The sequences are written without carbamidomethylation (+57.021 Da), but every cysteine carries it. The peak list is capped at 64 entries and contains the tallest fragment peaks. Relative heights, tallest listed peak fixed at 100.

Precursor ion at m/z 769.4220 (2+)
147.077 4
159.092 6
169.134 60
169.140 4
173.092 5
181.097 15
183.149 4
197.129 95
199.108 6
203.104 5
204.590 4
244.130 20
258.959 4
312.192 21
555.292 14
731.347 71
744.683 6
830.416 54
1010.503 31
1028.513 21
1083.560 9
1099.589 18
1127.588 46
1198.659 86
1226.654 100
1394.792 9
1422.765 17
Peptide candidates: {"RVSSWDVPTVVPVP": "90%"}
Modified residues: none
Error: -0.4 ppm
Explained intensity: 82%
Backbone bonds with an ion: 6 of 13
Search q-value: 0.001
Observed mass: 1536.829 Da
Order not shown by the fragments: R1-D6, P8-T9, P12-V13
Marked peaks: 312.192: y3; 731.347: b6; 830.416: b7; 1028.513: b9; 1127.588: b10; 1226.654: b11; 1422.765: b13; 197.129: y2-H2O; 1010.503: b9-H2O; 555.292: b10-H2O^2; 1099.589: a10; 1198.659: a11; 181.097: internal PT-H2O; 199.108: internal PT; 159.092: immonium W

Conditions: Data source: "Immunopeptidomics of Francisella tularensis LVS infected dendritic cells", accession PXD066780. Undigested sample; no protease applied. The data come from Q Exactive.